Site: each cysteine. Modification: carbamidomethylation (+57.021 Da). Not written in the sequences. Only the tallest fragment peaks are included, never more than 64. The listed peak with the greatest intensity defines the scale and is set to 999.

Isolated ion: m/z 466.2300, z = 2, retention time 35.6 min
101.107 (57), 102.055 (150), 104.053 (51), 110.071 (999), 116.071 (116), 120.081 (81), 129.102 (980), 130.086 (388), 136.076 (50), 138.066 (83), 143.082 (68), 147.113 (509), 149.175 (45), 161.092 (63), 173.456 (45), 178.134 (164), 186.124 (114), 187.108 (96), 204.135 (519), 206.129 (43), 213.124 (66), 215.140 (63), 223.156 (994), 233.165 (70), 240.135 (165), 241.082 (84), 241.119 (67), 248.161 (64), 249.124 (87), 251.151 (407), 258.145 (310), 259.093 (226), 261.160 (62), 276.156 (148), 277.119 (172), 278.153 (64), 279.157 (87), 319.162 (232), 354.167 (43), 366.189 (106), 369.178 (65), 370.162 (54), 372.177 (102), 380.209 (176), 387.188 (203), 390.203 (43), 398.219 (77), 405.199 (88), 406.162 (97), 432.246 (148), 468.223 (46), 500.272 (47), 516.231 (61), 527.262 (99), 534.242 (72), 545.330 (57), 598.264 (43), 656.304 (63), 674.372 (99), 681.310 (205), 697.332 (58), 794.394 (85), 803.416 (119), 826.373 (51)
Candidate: HIFEEEK
Estimated probability: 0.99
Mods: none
Chemical formula: C42H62N10O14
Calculated mass: 930.4447 Da
Mass error: +0.8 ppm
Intensity explained: 68%
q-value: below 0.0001
Taxon: Fusobacterium nucleatum
Marked peaks:
y1 147.113
y2 276.156
y3 405.199
y4 534.242
y5 681.310
y6 794.394
b2 251.151
b3 398.219
b4 527.262
b5 656.304
y1-H2O 129.102
y1-NH3 130.086
y2-H2O 258.145
y3-H2O 387.188
y4-H2O 516.231
b3-H2O 380.209
a2 223.156
internal IF-CO 233.165
internal EE-H2O 241.082
internal FE-CO 249.124
internal EE 259.093
internal IF 261.160
internal FE 277.119
internal IFE 390.203
internal FEE 406.162
imm K 101.107
imm E 102.055
imm H 110.071
imm F 120.081

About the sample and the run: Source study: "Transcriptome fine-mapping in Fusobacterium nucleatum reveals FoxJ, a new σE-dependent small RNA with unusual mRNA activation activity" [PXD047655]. Sample species: Fusobacterium nucleatum subsp. nucleatum ATCC 23726. Sample conditions: strain: ATCC 23726; material: cells; genome: NZ_CP028109.1. Proteins were proteolysed with trypsin. Acquisition: HCD on Orbitrap Fusion.